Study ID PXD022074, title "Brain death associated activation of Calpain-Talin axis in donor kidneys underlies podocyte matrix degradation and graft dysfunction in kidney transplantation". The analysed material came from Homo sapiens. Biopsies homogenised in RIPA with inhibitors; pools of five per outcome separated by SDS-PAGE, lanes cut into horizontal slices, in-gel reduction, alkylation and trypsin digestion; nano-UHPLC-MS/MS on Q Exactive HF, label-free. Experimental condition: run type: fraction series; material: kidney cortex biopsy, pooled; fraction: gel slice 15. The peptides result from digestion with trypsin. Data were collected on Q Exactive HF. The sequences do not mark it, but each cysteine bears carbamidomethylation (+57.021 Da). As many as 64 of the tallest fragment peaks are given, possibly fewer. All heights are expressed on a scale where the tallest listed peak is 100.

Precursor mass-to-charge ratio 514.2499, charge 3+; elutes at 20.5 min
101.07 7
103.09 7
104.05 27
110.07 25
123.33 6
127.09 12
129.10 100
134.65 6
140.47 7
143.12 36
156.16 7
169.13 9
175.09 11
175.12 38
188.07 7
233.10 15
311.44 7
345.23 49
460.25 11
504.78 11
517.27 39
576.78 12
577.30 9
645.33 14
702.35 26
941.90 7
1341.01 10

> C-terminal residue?
Arginine (R)

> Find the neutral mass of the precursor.
Take the m/z, subtract 1.00728, multiply what remains by 3, and you get 1539.728 Da.

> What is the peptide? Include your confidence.
MEKHNAQGQGN[+0.9840]GLR [99%]

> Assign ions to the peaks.
y3 at 345.23 | y5 at 517.27 | y1 at 175.12 | imm(M) at 104.05 | y7 at 702.35 | imm(H) at 110.07 | a2 at 233.10 | y6 at 645.33 | y11++ at 576.78 | y4 at 460.25 | imm(Q) at 101.07

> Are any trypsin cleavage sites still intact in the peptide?
The peptide has 1, after K3.

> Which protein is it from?
Protein phosphatase 1A (PPM1A, P35813), residues 10 to 23.